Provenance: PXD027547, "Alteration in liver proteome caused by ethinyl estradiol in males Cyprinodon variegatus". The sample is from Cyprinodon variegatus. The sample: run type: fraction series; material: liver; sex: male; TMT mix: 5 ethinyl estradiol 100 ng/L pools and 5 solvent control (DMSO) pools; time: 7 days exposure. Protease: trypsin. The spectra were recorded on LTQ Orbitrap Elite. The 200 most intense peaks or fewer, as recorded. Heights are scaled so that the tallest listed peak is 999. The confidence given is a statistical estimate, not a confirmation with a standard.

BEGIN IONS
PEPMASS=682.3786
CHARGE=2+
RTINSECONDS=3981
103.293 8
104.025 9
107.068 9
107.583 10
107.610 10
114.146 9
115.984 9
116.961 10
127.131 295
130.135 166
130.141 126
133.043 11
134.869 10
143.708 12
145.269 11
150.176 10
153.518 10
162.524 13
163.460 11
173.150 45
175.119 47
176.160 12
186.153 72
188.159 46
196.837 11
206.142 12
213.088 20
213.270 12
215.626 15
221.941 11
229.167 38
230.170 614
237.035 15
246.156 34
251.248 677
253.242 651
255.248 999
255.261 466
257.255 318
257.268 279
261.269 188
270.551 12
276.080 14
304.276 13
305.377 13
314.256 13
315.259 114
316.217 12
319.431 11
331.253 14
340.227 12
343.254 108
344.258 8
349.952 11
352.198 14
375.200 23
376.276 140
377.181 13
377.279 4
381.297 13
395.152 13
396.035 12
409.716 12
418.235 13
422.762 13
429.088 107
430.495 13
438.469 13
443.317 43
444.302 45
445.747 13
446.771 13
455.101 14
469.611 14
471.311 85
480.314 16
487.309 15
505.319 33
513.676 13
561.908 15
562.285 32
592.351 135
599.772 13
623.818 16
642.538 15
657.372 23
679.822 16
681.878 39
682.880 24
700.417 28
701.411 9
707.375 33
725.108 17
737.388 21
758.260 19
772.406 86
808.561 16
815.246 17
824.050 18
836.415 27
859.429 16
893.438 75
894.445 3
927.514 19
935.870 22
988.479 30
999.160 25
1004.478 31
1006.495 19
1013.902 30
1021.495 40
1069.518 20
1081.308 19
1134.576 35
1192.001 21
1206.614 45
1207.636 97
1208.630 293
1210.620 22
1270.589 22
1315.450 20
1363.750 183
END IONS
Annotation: 376.276 -> y1 | 505.319 -> y2 | 592.351 -> y3 | 707.375 -> y4 | 836.415 -> y5 | 893.438 -> y6 | 1021.495 -> y7 | 343.254 -> b1 | 471.311 -> b2 | 657.372 -> b4 | 772.406 -> b5 | 859.429 -> b6 | 988.479 -> b7 | 487.309 -> y2-H2O | 409.716 -> y5-H2O²⁺ | 1004.478 -> y7-NH3 | 315.259 -> a1 | 443.317 -> a2 | 1363.750 -> precursor | 230.170 -> tag ion | 127.131 -> reporter | 130.135 -> reporter | 130.141 -> reporter | 344.258 -> b1 iso1 | 377.279 -> y1 iso1 | 894.445 -> y6 iso1
What it could be:
1) (+229.16)-LQGEDSEK(+229.16) | 0.90
Formula: C52[13C]8H100N12[15N]2O21; Theoretical neutral mass: 1362.7397 Da; Error: +2.2 ppm; Intensity explained: 30%; Cleavages seen: 7 of 7; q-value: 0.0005; Residues the ladder does not order: none